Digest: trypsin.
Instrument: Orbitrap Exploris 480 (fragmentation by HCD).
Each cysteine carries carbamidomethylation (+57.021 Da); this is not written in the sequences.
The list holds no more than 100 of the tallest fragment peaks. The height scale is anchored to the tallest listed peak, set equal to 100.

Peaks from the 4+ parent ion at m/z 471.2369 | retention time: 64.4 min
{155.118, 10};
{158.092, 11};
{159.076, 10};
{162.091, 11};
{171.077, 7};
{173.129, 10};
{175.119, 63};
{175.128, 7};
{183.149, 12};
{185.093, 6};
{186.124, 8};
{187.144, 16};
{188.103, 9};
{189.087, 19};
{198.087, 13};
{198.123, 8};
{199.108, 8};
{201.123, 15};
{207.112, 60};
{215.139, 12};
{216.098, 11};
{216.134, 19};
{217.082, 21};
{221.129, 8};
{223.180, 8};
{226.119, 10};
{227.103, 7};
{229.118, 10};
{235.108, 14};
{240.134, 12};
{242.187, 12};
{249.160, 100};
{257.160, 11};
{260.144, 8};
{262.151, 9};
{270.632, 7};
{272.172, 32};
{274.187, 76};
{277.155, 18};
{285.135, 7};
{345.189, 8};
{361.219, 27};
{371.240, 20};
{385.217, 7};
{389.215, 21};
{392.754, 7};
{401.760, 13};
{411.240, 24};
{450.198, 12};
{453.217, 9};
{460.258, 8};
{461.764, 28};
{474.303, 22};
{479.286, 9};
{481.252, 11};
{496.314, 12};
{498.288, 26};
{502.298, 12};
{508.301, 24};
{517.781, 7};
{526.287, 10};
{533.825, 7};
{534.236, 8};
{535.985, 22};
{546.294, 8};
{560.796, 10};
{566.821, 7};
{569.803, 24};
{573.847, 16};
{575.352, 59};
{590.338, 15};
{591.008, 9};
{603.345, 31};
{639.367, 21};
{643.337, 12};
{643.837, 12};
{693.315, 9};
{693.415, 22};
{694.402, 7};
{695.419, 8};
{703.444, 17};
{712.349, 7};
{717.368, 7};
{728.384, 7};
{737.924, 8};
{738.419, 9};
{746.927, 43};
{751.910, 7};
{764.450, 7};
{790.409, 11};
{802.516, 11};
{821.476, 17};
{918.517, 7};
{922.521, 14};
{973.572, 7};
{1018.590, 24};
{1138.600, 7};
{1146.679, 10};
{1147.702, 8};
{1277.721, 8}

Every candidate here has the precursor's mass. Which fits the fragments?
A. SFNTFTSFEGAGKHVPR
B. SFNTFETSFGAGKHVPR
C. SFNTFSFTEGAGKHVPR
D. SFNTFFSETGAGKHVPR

Which one? D, SFNTFFSETGAGKHVPR. Matched b and y fragment ions: 12 for A, 12 for B, 13 for C and 17 for D.

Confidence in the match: 99%
Peak labels: 175.119 = y1; 207.112 = a2; 272.172 = y2; 461.764 = y9++; 508.301 = y4; 569.803 = y11++; 411.240 = y8++; 693.415 = y6; 371.240 = y3; 821.476 = y8; 235.108 = b2; 922.521 = y9; 643.837 = y12++ iso1; 450.198 = b4; 643.337 = y12++; 257.160 = int(AGK); 158.092 = y1-NH3; 560.796 = y11-H2O++; 526.287 = y10++; 186.124 = y3++; 1138.600 = y11; 764.450 = y7